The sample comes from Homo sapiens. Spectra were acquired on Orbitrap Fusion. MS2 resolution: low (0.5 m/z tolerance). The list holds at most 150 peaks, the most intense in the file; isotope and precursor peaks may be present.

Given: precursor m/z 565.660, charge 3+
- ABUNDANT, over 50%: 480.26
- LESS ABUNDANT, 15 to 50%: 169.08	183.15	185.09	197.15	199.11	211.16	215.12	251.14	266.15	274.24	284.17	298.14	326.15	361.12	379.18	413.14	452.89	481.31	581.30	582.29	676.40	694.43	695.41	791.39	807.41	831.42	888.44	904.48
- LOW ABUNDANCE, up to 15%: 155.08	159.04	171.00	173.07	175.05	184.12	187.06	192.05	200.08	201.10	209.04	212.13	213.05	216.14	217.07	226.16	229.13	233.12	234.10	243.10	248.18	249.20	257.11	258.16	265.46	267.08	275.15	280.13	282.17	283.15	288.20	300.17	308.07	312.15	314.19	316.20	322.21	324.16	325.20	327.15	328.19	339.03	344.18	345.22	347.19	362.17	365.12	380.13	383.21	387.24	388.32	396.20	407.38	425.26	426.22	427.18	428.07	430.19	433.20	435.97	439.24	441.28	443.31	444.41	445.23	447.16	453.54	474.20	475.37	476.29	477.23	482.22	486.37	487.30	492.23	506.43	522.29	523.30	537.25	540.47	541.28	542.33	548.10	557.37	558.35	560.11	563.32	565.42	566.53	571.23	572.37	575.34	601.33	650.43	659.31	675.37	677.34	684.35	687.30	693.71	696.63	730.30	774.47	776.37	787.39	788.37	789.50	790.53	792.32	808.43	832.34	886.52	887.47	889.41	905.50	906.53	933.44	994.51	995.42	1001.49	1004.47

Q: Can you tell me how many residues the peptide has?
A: 15 amino acid residues.

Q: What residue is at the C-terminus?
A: Lysine, i.e. K.

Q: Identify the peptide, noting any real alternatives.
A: NK(+8)QPVTDPLLTPVEK(+8), probability 0.99

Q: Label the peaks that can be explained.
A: 155.08: y1, 233.12: b2-H2O, 234.10: b2-NH3, 251.14: b2, 266.15: y2-H2O, 284.17: y2, 379.18: b3, 380.13: b3 iso1, 383.21: y3, 452.89: y8++, 476.29: b4, 477.23: b4 iso1, 480.26: y4, 481.31: y4 iso1, 563.32: y5-H2O, 575.34: b5, 581.30: y5, 582.29: y5 iso1, 676.40: b6, 694.43: y6, 695.41: y6 iso1, 791.39: b7, 792.32: b7 iso1, 807.41: y7, 888.44: b8, 889.41: b8 iso1, 904.48: y8, 905.50: y8 iso1, 1001.49: b9